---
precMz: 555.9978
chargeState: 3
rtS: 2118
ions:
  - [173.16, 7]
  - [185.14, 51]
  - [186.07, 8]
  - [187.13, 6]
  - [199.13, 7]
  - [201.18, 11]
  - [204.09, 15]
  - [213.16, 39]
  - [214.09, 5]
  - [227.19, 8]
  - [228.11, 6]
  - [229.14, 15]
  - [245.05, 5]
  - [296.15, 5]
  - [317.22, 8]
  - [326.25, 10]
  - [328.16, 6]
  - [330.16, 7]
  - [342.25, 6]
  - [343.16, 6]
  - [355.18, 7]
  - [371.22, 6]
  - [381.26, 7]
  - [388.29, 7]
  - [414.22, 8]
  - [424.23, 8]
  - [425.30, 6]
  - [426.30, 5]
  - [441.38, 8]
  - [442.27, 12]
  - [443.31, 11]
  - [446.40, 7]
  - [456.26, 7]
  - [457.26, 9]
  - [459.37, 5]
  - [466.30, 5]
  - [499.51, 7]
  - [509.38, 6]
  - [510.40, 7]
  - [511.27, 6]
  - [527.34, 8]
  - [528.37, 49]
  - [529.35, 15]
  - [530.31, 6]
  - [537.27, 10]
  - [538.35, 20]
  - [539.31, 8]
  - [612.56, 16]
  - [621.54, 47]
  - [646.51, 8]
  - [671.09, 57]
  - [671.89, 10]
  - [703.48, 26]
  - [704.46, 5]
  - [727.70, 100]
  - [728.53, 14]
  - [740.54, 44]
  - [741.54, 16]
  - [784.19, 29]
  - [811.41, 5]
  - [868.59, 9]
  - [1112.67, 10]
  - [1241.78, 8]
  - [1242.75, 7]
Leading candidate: VLLVEDEKPLAAALGK (confidence 0.99)
Modified residues: none
Elemental formula: C76H132N18O23
Theoretical neutral mass: 1664.9713 Da
Mass error: +0.2 ppm
Share of listed intensity explained: 56%
Cleavages seen: 12 of 15
Observed mass: 1664.972 Da
Labelled peaks: 727.70 -> y14++; 671.09 -> y13++; 185.14 -> a2; 621.54 -> y12++; 740.54 -> y8; 213.16 -> b2; 784.19 -> y15++; 612.56 -> y12-H2O++; 741.54 -> y8 iso1; 204.09 -> y2; 442.27 -> y5-NH3; 326.25 -> b3; 1112.67 -> y11; 868.59 -> y9; 1241.78 -> y12; 441.38 -> y5-H2O; 317.22 -> y3; 1242.75 -> y12 iso1; 388.29 -> y4; 499.51 -> y10++; 459.37 -> y5

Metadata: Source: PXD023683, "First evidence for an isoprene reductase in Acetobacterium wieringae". Conditions of this sample: organism: enrichment culture (Acetobacterium wieringae and Comamonas sp.); material: cells; medium: H2/bicarbonate minimal medium; treatment: no isoprene; time: 10 days. Enzymatic digestion was performed using trypsin. Acquired on Orbitrap Fusion Lumos with HCD. Fragment tolerance: 0.5 m/z.